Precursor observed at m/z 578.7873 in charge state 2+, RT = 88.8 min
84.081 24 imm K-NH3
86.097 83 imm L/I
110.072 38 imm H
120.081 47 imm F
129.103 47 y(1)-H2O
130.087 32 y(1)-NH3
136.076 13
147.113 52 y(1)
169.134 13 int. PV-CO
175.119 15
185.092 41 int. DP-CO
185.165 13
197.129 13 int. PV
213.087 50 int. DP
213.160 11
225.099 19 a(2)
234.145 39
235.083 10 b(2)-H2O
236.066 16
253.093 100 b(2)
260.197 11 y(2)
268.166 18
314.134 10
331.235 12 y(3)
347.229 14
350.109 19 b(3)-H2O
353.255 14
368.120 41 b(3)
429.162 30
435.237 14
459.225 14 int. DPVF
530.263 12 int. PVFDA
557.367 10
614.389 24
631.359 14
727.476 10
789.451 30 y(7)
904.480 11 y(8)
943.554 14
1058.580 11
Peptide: DHDPVFDALK, probability 99%
Modified residues: none
Calculated mass: 1155.5560 Da
Precursor error: +3.5 ppm
Intensity explained: 71%
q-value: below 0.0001
Source protein: Dynamin-like GTPase OPA1, mitochondrial (eat-3, Q18965)
Neutral mass: 1155.560 Da
Residues whose order the peaks leave open: D1-H2, P4-D7

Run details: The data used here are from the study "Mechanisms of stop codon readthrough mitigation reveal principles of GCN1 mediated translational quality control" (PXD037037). Species in the dataset: Caenorhabditis elegans and Homo sapiens. Protease: trypsin. Setup: Q Exactive HF, HCD.